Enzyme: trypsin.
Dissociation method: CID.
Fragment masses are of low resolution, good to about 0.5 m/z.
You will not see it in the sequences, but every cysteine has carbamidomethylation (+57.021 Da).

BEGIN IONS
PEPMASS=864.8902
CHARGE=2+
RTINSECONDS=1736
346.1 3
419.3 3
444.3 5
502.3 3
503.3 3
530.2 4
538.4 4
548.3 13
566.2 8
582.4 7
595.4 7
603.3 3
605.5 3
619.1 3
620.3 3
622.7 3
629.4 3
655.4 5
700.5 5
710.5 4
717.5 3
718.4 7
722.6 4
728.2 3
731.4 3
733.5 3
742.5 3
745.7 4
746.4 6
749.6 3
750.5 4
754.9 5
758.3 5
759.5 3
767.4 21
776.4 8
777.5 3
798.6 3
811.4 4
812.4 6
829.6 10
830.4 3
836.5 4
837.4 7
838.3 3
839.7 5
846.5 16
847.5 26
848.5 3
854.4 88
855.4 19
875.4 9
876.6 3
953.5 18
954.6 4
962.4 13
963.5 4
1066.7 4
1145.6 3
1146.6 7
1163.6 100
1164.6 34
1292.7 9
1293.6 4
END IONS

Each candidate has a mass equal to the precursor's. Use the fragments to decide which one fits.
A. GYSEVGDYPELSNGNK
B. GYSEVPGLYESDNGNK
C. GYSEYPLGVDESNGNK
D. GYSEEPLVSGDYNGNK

Answer: D

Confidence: secure
Annotated peaks:
- 538.4: a5
- 548.3: b5-18
- 566.2: b5
- 582.4: y11^2
- 595.4: y5
- 710.5: y6
- 754.9: y14^2
- 758.3: b7-18
- 759.5: b7-18 M+1
- 767.4: y7
- 776.4: b7
- 777.5: b7 M+1
- 837.4: y8-17
- 838.3: y8-17 M+1
- 847.5: a8
- 854.4: y8
- 855.4: y8 M+1
- 875.4: b8
- 876.6: b8 M+1
- 953.5: y9
- 954.6: y9 M+1
- 962.4: b9
- 963.5: b9 M+1
- 1066.7: y10
- 1145.6: y11-18
- 1146.6: y11-17
- 1163.6: y11
- 1164.6: y11 M+1
- 1292.7: y12
- 1293.6: y12 M+1